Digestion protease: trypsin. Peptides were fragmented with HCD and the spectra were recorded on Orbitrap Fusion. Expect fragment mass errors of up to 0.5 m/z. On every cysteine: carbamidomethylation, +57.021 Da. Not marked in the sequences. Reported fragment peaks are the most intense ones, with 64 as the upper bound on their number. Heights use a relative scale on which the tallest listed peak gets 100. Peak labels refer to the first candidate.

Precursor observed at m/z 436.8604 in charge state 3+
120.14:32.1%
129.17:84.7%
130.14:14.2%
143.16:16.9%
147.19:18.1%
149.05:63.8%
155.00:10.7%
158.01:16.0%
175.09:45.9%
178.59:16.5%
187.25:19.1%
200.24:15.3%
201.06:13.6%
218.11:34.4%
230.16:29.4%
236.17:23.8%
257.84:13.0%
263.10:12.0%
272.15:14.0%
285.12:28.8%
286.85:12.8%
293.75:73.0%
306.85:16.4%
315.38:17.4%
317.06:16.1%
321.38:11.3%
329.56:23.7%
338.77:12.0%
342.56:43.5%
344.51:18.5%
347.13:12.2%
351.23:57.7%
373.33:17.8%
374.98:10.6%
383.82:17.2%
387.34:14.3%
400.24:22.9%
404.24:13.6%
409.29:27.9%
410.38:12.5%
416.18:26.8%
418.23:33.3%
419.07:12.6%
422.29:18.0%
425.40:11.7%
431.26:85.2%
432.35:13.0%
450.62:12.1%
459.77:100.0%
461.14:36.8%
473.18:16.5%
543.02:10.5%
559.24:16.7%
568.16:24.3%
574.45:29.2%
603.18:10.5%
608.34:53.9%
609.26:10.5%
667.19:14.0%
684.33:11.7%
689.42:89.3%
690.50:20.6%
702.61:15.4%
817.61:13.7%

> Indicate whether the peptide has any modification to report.
Yes, as follows: carbamylation on the N-terminus.

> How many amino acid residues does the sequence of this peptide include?
Peptide length = 11 residues.

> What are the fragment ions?
175.09 → y1+
347.13 → y3+
404.24 → y4+
461.14 → y5+
608.34 → y6+
200.24 → b1+
178.59 → b2++
236.17 → b3++
293.75 → b4++
351.23 → b5++
272.15 → y2-H2O+
568.16 → b4-H2O+ or b10++
120.14 → Imm-F
609.26 → y6+ iso1

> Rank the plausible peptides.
{"[Carbamyl]-RRDDDFGGGDR": "85%"}

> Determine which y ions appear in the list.
y1, y3, y4, y5 and y6.

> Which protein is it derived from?
Small ribosomal subunit protein bS6 (rpsF, A9W8G4), residues 123 to 133.

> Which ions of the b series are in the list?
b1, b2, b3, b4 and b5.